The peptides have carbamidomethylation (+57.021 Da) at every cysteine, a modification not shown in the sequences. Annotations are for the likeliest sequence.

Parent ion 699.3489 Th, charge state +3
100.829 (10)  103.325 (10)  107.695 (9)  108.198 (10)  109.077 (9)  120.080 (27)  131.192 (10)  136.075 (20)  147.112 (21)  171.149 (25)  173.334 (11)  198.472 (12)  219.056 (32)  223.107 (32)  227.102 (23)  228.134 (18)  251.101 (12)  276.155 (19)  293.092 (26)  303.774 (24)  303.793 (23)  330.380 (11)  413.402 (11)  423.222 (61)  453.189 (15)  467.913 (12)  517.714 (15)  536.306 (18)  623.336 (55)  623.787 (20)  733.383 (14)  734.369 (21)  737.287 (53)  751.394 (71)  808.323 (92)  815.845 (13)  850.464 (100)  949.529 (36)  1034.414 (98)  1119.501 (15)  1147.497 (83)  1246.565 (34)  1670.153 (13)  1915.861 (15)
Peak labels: 147.112: y_1 +K, 276.155: y_2 +E, 423.222: y_3 +F, 536.306: y_4 +L, 623.336: y_5 +S, 751.394: y_6 +Q, 850.464: y_7 +V, 949.529: y_8 +V, 251.101: b_2 +SY, 737.287: b_6, 808.323: b_7 +A, 453.189: b_8(2+) +P, 1034.414: b_9 +E, 517.714: b_9(2+), 1147.497: b_10 +I, 1246.565: b_11 +V, 623.787: b_11(2+), 733.383: y_6-18, 734.369: y_6-17, 223.107: a_2, 1119.501: a_10, 227.102: internal PE, 228.134: internal VQ, 120.080: immonium F, 136.075: immonium Y
First choice: SYFSHDAPEIVVQSLFEK
Conf.: very high
Other candidates: none close
PTMs: none; Formula: C97H142N22O30; Calculated mass: 2095.0262 Da; Matched intensity: 77%; Bond coverage: 13 of 17; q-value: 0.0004; From protein: Calcium-binding protein LPS1-alpha-like (LOC116299632, A0A6P8IDD9); Neutral mass: 2095.025 Da; Order not fixed by the main ion series: S1-Y2, F3-D6

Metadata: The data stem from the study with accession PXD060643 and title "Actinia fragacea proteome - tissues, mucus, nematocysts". The sample was sourced from Actinia fragacea. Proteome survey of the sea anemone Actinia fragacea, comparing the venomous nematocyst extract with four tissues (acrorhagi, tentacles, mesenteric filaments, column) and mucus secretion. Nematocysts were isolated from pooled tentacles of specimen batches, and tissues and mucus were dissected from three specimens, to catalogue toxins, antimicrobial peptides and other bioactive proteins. Sample details: extract: SDT buffer protein extract, trypsin digest. Digestion: trypsin. Peptides were fragmented with HCD and the spectra were recorded on Q Exactive HF.